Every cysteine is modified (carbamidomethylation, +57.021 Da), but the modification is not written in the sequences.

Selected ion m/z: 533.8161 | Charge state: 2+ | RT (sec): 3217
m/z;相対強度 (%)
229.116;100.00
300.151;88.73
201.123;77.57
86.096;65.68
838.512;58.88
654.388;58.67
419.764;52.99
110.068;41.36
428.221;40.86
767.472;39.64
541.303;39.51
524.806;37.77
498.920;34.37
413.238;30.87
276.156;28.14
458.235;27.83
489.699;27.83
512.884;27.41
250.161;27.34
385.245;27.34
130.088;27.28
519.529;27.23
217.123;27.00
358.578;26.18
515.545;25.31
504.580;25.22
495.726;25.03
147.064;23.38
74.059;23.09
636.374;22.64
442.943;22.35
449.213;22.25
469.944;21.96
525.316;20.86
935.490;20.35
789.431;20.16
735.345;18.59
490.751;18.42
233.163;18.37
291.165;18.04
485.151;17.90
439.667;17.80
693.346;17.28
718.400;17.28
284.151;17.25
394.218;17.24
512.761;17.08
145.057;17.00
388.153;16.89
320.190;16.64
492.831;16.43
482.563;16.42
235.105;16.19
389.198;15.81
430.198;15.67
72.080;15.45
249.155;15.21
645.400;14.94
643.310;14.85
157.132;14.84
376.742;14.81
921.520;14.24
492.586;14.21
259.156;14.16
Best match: DLAILIHGSK
Probability: 50%
Runners-up: DLALIIHGSK (prob. 50%)
The I/L forms fit the peaks equally well.
Fragment ions, taking the likeliest candidate: {"229.116": "b2", "300.151": "b3", "201.123": "a2", "86.096": "imm. L/I", "838.512": "y8", "654.388": "y6", "419.764": "y8^2", "110.068": "imm. H", "428.221": "y4", "767.472": "y7", "541.303": "y5", "524.806": "parent-H2O^2", "413.238": "b4", "385.245": "a4", "130.088": "y1-NH3", "636.374": "y6-H2O", "291.165": "y3"}

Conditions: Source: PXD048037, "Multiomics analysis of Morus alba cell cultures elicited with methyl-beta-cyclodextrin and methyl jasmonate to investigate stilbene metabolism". This sample is of Morus alba origin. The sample: material: suspension culture cells; extract: total protein, phenol extraction, tryptic digest. Protein cleavage by trypsin. Which instrument and fragmentation? 6550 iFunnel Q-TOF LC/MS and CID.